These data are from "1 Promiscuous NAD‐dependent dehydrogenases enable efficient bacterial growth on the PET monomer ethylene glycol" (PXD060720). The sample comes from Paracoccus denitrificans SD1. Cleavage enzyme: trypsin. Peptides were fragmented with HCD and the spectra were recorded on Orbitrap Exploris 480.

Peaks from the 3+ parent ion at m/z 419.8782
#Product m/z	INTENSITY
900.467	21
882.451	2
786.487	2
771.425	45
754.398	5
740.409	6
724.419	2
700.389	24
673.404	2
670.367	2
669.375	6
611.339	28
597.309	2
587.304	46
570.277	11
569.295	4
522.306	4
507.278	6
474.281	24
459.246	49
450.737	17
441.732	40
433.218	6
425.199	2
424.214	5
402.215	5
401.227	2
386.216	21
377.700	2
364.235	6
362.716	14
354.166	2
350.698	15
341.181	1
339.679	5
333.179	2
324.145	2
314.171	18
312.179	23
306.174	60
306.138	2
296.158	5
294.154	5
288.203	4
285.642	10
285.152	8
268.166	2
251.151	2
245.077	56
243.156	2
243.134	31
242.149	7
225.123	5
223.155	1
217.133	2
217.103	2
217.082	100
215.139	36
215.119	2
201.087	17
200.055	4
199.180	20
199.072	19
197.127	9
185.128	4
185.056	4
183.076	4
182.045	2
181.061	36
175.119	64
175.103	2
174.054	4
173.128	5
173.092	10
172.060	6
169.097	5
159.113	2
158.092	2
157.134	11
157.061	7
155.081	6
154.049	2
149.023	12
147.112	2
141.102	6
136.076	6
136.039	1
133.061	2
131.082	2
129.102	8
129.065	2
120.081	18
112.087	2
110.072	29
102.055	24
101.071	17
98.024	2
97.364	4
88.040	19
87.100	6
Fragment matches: 175.12 = y1, 312.18 = y2, 459.25 = y3, 587.30 = y4, 294.15 = y4^2, 700.39 = y5, 350.70 = y5^2, 771.43 = y6, 386.22 = y6^2, 900.47 = y7, 450.74 = y7^2, 507.28 = y8^2, 245.08 = b2, 158.09 = y1-NH3, 569.30 = y4-H2O, 570.28 = y4-NH3, 285.64 = y4-NH3^2, 754.40 = y6-NH3, 377.70 = y6-NH3^2, 882.45 = y7-H2O, 441.73 = y7-H2O^2, 88.04 = a1, 217.08 = a2, 157.13 = int(AL-CO), 173.09 = int(EA-CO), 183.08 = int(EA-H2O), 185.13 = int(AL), 201.09 = int(EA), 215.14 = int(EI-CO), 225.12 = int(EI-H2O), 242.15 = int(LQ), 243.13 = int(EI), 296.16 = int(IEA-H2O), 314.17 = int(IEA), 101.07 = Imm-Q, 102.06 = Imm-E, 110.07 = Imm-H, 112.09 = Imm-R-NH3, 120.08 = Imm-F
Sequence: DEIEALQFHR
Confidence in the match: 99%
Precursor mass error: -1.7 ppm; Matched intensity: 67%; Backbone bonds with an ion: 8 of 9; Source protein: Phenylacetate-coenzyme A ligase (Pden_4801, A1BBG8); Position in protein: 20-29; Taxon: Paracoccus denitrificans